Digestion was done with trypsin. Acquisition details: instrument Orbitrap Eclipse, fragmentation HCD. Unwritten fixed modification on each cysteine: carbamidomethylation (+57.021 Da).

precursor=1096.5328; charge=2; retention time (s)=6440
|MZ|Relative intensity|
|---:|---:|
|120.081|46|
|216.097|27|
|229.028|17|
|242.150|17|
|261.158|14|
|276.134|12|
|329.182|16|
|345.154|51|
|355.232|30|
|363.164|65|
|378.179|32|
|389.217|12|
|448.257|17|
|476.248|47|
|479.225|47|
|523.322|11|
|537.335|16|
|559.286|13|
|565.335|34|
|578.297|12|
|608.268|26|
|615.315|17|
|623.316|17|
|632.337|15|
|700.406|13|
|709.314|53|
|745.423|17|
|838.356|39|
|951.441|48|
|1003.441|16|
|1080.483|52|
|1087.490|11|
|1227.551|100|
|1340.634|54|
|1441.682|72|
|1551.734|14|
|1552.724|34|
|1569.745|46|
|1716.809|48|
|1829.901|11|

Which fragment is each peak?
{"imm F": 120.081, "int SQ": 216.097, "int QL": 242.150, "int LF": 261.158, "int FQ": 276.134, "int SQL": 329.182, "b3-H2O": 345.154, "b3": 363.164, "y3": 378.179, "int QLF": 389.217, "a4": 448.257, "b4": 476.248, "y4": 479.225, "y5": 608.268, "b5": 623.316, "y6": 709.314, "y7": 838.356, "y8": 951.441, "y9": 1080.483, "y10": 1227.551, "y11": 1340.634, "y12": 1441.682, "y13-H2O": 1551.734, "y13-NH3": 1552.724, "y13": 1569.745, "y14": 1716.809, "y15": 1829.901}

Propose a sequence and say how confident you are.
FSQLFQTLFELETETCAK, 99%

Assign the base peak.
The peak at m/z 1227.551 comes from y10, that is, the last 10 residues (FELETETCAK), charge 1+.